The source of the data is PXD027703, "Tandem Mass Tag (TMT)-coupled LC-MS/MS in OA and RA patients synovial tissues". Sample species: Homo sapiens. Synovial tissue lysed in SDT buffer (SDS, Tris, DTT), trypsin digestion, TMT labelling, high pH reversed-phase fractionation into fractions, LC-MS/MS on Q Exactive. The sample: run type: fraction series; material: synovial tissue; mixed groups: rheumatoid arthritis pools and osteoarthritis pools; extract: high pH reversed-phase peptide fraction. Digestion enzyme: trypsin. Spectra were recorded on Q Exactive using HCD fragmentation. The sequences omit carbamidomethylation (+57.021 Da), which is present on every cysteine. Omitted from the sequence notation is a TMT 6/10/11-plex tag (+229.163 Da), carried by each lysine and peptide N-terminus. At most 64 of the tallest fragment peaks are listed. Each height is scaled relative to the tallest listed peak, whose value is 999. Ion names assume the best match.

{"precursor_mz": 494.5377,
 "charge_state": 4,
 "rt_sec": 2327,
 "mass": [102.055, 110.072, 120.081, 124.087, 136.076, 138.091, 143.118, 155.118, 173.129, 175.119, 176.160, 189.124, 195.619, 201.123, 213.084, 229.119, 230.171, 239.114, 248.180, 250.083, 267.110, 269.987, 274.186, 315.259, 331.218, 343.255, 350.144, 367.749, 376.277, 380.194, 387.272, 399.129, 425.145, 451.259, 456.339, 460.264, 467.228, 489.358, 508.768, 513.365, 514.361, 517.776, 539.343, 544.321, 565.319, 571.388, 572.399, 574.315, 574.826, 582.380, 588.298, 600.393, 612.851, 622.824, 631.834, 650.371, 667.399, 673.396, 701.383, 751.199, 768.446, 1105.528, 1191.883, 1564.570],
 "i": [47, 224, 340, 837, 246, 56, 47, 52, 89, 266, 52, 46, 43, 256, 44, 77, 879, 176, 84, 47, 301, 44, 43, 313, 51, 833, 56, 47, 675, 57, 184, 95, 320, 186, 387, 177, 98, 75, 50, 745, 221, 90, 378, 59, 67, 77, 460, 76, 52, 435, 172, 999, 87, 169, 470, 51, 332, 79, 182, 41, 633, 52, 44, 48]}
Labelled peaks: 102.055 (Imm-E); 110.072 (Imm-H); 136.076 (Imm-Y); 173.129 (internal SI-CO); 201.123 (internal SI); 229.119 (internal ID); 230.171 (cleaved tag); 239.114 (internal HT); 315.259 (a(1)); 343.255 (b(1)); 376.277 (y(1)); 456.339 (b(2)); 467.228 (internal IDHT); 513.365 (b(3)); 539.343 (y(2)); 572.399 (a(4)); 582.380 (b(4)-H2O); 600.393 (b(4)); 622.824 (y(8)-H2O++); 631.834 (y(8)++); 650.371 (y(3)-NH3); 667.399 (y(3)); 768.446 (y(4))
First choice: LLGSIEIDHTQYK
Match probability: 99%
Chemical formula: C84[13C]8H149N19[15N]2O26 | Theoretical neutral mass: 1974.1192 Da | Explained intensity: 64% | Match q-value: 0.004 | Protein match: Myosin-4 (MYH4, Q9Y623) | Position in protein: 749-761 | Organism: Homo sapiens | Residues whose order the peaks leave open: E6-H9